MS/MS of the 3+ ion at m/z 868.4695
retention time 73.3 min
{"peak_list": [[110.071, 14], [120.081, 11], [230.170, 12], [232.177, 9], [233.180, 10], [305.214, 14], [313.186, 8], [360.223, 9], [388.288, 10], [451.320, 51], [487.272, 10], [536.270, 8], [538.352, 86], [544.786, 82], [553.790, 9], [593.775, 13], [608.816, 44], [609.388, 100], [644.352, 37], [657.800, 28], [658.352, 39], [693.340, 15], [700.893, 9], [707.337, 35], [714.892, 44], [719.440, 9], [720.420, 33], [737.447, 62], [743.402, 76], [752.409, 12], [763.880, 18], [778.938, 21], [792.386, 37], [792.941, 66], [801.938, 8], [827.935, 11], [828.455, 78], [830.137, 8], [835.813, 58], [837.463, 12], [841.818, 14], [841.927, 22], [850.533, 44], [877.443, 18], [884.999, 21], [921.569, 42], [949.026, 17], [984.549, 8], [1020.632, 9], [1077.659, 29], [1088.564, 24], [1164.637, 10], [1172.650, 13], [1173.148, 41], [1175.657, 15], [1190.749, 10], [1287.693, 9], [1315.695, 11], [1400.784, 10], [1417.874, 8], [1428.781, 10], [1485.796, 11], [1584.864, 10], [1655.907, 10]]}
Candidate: [+304.2071]-S[+79.9663]NSRLEDQVIGVALQASK[+304.2071]
Match confidence: likely, 75%
Close rivals: [+304.2071]-SNS[+79.9663]RLEDQVIGVALQASK[+304.2071] [unlikely, 20%]
Same sequence; the site is what is uncertain.
Protein's organism: Homo sapiens
Observed mass: 2602.387 Da
Fragment assignments (best match):
| m/z | ion |
|---|---|
| 451.320 | y1 +K[+304.2071] |
| 538.352 | y2 +S |
| 609.388 | y3 +A |
| 737.447 | y4 +Q |
| 850.533 | y5 +L |
| 921.569 | y6 +A |
| 1020.632 | y7 +V |
| 1077.659 | y8 +G |
| 1190.749 | y9 +I |
| 1417.874 | y11 +QV |
| 593.775 | b7^2+ |
| 657.800 | b8^2+ +Q |
| 707.337 | b9^2+ +V |
| 763.880 | b10^2+ +I |
| 792.386 | b11^2+ +G |
| 841.927 | b12^2+ +V |
| 877.443 | b13^2+ +A |
| 719.440 | y4-H2O |
| 720.420 | y4-NH3 |
| 360.223 | y4-H2O^2+ |
| 487.272 | b6-H3PO4^2+ |
| 1088.564 | b7-H3PO4 |
| 544.786 | b7-H3PO4^2+ |
| 608.816 | b8-H3PO4^2+ |
| 1315.695 | b9-H3PO4 |
| 658.352 | b9-H3PO4^2+ |
| 1428.781 | b10-H3PO4 |
| 714.892 | b10-H3PO4^2+ |
| 1485.796 | b11-H3PO4 |
| 743.402 | b11-H3PO4^2+ |
| 1584.864 | b12-H3PO4 |
| 792.941 | b12-H3PO4^2+ |
| 1655.907 | b13-H3PO4 |
| 828.455 | b13-H3PO4^2+ |
| 884.999 | b14-H3PO4^2+ |
| 949.026 | b15-H3PO4^2+ |
| 984.549 | b16-H3PO4^2+ |
| 835.813 | precursor-H3PO4^3+ |
| 313.186 | internal ALQ |
| 305.214 | cleaved tag |

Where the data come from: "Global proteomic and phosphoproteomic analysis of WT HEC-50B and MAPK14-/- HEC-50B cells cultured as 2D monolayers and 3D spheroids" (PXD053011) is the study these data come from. The sample under study is from Homo sapiens. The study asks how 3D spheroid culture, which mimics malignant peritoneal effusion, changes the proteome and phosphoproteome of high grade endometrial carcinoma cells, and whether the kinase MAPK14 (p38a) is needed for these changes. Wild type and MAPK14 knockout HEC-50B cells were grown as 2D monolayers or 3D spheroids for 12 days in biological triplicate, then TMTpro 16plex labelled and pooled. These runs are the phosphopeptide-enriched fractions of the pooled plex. Sample details: strain: HEC-50B; material: cells; time: 12 days culture; extract: phosphopeptides (Fe-NTA enrichment); mixed conditions: wild type and MAPK14 knockout, 2D monolayer and 3D spheroid; fraction: 1. Cleavage enzyme: trypsin. Acquired on Orbitrap Exploris 480 with HCD.